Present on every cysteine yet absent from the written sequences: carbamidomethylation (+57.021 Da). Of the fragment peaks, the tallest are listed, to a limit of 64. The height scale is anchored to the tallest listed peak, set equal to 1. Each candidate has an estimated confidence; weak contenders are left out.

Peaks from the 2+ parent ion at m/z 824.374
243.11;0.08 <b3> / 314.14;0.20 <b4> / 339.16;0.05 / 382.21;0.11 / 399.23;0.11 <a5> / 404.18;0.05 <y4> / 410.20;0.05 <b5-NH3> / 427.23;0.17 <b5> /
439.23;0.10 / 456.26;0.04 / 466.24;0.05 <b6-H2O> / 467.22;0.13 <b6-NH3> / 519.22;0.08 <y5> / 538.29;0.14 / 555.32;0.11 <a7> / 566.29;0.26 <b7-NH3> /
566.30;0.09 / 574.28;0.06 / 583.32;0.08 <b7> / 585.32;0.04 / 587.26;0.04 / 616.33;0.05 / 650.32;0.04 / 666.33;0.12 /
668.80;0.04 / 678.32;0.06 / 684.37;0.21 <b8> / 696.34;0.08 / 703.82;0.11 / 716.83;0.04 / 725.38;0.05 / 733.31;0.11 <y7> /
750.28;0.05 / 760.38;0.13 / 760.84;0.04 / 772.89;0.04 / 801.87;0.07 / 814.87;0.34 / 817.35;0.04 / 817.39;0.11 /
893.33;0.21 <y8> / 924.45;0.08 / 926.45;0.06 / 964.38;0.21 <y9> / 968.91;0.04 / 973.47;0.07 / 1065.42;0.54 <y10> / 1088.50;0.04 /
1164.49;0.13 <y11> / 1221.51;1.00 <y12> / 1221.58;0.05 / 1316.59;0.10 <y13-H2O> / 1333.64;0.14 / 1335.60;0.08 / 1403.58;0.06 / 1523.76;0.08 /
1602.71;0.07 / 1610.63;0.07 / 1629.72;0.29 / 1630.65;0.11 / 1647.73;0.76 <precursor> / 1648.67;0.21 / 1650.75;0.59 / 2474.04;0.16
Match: AGNAIGVTACDVDGDGR
Match confidence: 0.99
PTMs: only the fixed ones | Formula: C64H106N22O27S | Explained intensity: 52% | Bond coverage: 10 of 16 | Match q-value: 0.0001 | Precursor neutral mass: 1646.733 Da

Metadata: Peptides were produced with trypsin as the protease. MS/MS acquired on timsTOF Pro.